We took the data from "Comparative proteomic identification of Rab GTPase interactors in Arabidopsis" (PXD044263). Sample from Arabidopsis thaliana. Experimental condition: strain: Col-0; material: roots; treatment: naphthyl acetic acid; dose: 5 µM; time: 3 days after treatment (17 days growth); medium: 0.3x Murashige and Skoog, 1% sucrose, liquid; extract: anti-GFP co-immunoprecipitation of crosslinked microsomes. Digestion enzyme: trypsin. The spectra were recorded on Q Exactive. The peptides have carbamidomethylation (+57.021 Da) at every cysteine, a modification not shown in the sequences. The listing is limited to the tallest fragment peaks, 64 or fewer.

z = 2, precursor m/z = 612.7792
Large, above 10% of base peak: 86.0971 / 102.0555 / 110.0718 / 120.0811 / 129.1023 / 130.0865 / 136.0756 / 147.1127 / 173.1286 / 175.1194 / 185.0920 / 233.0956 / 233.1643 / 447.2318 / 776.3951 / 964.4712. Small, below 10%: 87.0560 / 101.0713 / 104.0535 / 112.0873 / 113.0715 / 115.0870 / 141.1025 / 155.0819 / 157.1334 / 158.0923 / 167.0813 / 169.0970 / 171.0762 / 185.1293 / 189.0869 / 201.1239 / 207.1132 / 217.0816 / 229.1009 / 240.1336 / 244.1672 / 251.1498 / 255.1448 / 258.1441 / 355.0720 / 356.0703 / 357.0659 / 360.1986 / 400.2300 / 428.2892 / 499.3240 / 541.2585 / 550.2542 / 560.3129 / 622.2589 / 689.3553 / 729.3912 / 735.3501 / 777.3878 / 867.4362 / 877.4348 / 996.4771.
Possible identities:
1. EMSTSELSGGAR (high, 99%)
Mods: none; Theoretical neutral mass: 1223.5452 Da; Mass error: -1.1 ppm; Share of listed intensity explained: 35%; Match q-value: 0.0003
Peaks accounted for: 86.10 = Imm-L/I; 102.06 = a1; 104.05 = Imm-M; 112.09 = Imm-R-17; 158.09 = y1-17; 175.12 = y1; 233.10 = a2; 240.13 = int(LSG-18); 258.14 = int(LSG); 360.20 = y4; 447.23 = y5; 560.31 = y6; 689.36 = y7; 776.40 = y8; 877.43 = y9; 964.47 = y10